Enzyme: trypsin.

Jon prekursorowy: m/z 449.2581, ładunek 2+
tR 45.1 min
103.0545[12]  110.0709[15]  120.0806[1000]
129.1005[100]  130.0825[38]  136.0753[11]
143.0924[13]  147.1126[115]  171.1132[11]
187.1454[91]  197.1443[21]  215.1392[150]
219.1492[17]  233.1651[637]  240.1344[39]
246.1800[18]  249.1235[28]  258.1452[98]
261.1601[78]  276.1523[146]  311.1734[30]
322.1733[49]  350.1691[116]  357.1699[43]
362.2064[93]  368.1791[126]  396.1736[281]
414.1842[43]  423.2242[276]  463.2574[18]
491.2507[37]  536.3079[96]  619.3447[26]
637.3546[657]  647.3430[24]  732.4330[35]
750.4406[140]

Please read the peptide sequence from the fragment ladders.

Taking the precursor at m/z 449.2581 with its charge of 2+, we get a neutral mass of 896.502 Da.

y ladder (C-terminus first), start = water + proton (19.018):
y1 147.1126: +128.0948 = K
y2 276.1523: +129.0397 = E
y3 423.2242: +147.0719 = F
y4 536.3079: +113.0837 = L/I
y5 637.3546: +101.0467 = T
y6 750.4406: +113.0860 = L/I
Remainder from the last y ion to MH+: 147.07 = F

b series, read from the N-terminus, starting from a proton (1.007):
b2 261.1601: +260.1528 = a gap, perhaps F + L/I
b3 362.2064: +101.0463 = T

It matches FITLFEK, which is 896.501 Da by calculation. The masses do not tell L from I, so that choice is not read from the ladders.

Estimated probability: 99%
Interpreted peaks: imm F at 120.0806; y5 at 637.3546; a2 at 233.1651; y3 at 423.2242; IT internal at 215.1392; y2 at 276.1523; y6 at 750.4406; y1 at 147.1126; y1-H2O at 129.1005; y2-H2O at 258.1452; y4 at 536.3079; b3 at 362.2064; IT-CO internal at 187.1454; b2 at 261.1601; TLFE internal at 491.2507; y6-H2O at 732.4330; y5-H2O at 619.3447